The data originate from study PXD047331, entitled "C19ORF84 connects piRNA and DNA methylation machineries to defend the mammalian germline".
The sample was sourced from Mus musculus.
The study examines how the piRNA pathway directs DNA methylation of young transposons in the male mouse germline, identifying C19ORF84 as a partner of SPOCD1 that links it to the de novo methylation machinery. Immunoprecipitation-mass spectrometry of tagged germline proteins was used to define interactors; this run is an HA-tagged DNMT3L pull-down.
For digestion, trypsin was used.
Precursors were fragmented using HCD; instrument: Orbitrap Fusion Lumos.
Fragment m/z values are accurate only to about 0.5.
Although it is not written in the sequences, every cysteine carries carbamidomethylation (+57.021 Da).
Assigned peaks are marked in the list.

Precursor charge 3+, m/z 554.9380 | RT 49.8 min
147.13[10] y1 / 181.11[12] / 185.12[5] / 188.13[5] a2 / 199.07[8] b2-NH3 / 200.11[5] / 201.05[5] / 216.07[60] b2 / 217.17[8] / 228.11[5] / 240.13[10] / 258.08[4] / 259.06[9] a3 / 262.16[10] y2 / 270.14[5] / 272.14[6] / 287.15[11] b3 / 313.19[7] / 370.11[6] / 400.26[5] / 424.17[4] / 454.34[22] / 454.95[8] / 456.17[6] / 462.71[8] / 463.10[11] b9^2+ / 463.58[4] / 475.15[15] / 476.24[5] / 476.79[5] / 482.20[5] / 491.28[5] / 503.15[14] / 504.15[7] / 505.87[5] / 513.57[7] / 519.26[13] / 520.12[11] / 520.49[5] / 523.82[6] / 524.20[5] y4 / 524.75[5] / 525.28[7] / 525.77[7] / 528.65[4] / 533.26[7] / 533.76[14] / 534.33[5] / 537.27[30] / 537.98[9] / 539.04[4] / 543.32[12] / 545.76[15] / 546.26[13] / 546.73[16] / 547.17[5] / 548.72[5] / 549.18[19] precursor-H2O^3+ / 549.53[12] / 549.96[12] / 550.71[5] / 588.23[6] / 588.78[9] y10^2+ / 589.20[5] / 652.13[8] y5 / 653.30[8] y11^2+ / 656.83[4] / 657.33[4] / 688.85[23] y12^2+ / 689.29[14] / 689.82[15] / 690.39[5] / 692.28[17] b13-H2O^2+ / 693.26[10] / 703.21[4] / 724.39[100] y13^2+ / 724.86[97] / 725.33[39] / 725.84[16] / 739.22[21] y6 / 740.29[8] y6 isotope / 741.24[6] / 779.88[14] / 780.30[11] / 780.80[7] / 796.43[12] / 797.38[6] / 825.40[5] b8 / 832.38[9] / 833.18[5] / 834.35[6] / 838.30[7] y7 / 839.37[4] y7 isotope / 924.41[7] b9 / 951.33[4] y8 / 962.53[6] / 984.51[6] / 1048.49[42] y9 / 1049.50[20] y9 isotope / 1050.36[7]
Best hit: SQAAEKPLVSQM[+15.9949]DDK (confidence 0.99)
Mods: oxidation on M12 | Cleavages seen: 12 of 14 | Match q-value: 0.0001 | From protein: RNA exonuclease 4 (Rexo4, Q6PAQ4) | Taxon: Mus musculus